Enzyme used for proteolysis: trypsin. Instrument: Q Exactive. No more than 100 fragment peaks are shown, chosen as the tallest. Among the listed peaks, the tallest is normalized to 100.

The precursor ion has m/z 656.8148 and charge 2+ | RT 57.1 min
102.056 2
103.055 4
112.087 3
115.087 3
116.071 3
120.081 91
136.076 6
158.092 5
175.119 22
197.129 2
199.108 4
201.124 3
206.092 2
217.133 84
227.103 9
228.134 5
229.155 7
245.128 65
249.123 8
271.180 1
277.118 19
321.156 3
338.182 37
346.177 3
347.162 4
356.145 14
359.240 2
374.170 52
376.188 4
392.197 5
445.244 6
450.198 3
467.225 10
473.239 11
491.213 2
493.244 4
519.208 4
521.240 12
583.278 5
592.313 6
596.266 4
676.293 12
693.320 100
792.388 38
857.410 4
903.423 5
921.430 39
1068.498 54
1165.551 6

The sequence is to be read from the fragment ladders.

From precursor m/z 656.8148 and charge 2+, the neutral mass comes to 1311.615 Da.

y ladder, starting at 19.018 for water plus a proton, read from the C-terminus:
y1 175.119: +156.101 = R
y2 338.182: +163.063 = Y
y3 467.225: +129.043 = E
y4 596.266: +129.041 = E
y5 693.320: +97.054 = P
y6 792.388: +99.068 = V
y7 921.430: +129.042 = E
y8 1068.498: +147.068 = F
y9 1165.551: +97.053 = P
The whole peptide (MH+) lies 147.07 above the last y ion, matching F

Start at 1.007 (a proton) and follow the b series from the N-terminus:
b2 245.128: +244.121 = maybe F + P, or L/I + M; order not shown
b3 392.197: +147.069 = F
b4 521.240: +129.043 = E

Matched to FPFEVPEEYR, 1311.614 Da calc.

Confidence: 0.99
Labelled peaks:
imm(E): 102.056
imm(R-17): 112.087
imm(F): 120.081
imm(Y): 136.076
y1-17: 158.092
y1: 175.119
internal VP: 197.129
internal PE-28: 199.108
a2: 217.133
internal PE: 227.103
b2: 245.128
internal FE-28: 249.123
internal FE: 277.118
y2-17: 321.156
y2: 338.182
y5^2: 347.162
internal PEE: 356.145
internal PFE: 374.170
internal FEV: 376.188
b3: 392.197
y3-17: 450.198
y3: 467.225
internal PFEV: 473.239
a4: 493.244
internal PEEY: 519.208
b4: 521.240
y9^2: 583.278
y4: 596.266
y5-17: 676.293
y5: 693.320
y6: 792.388
y7-18: 903.423
y7: 921.430
y8: 1068.498
y9: 1165.551